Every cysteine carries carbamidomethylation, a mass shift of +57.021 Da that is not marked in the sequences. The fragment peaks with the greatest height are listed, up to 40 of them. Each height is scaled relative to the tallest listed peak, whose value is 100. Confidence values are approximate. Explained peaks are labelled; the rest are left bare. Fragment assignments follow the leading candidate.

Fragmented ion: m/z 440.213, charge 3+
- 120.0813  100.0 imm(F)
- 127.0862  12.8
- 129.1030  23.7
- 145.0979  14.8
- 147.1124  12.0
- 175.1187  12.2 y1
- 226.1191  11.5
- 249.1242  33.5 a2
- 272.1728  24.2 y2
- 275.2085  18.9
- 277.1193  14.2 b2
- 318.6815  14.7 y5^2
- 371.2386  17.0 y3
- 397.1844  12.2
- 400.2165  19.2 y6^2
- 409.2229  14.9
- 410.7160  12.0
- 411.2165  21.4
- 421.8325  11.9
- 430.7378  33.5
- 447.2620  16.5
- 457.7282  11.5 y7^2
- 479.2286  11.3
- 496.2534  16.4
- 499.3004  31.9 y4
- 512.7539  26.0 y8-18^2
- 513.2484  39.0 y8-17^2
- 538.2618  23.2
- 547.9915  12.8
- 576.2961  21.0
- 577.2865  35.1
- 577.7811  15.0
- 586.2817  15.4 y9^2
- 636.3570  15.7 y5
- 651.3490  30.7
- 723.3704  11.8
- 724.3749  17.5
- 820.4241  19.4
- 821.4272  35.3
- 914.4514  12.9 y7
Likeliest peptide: FEQDYHQVPR (prob. 99%)
Modified residues: none
Elemental formula: C59H83N17O18
Monoisotopic mass: 1317.6102 Da
Matched intensity: 45%
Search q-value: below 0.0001

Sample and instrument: Digestion of the proteins employed trypsin. These are HCD spectra acquired on Orbitrap Fusion Lumos.